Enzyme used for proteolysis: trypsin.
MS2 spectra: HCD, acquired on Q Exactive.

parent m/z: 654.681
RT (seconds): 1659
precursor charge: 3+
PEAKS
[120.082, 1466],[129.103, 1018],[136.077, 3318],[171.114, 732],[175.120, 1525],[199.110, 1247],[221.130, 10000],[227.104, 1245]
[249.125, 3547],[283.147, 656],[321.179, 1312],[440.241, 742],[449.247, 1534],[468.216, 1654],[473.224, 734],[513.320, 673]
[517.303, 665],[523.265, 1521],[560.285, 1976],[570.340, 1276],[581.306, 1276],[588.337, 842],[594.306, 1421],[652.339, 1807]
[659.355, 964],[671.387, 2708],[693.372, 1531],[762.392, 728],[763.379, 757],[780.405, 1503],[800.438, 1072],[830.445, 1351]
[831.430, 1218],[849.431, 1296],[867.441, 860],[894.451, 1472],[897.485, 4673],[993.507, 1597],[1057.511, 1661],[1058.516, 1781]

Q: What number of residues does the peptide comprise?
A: It contains 20 residues.

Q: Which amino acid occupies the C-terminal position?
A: R (arginine).

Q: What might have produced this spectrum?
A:
  ASAGHVAVSSPTPETGPLQR (99%)

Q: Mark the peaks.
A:
* 175.120 = y1
* 513.320 = y4
* 570.340 = y5
* 671.387 = y6
* 800.438 = y7
* 897.485 = y8
* 449.247 = y8^2
* 523.265 = b6
* 594.306 = b7
* 693.372 = b8
* 780.405 = b9
* 867.441 = b10
* 894.451 = b19^2
* 440.241 = y8-H2O^2
* 762.392 = b9-H2O
* 849.431 = b10-H2O
Probably co-isolated: TFYNQAIM[Oxidation]SSK (2+, m/z 653.32): b2 249.125, y3 321.179, y4 468.216, y6 652.339, y9 1057.511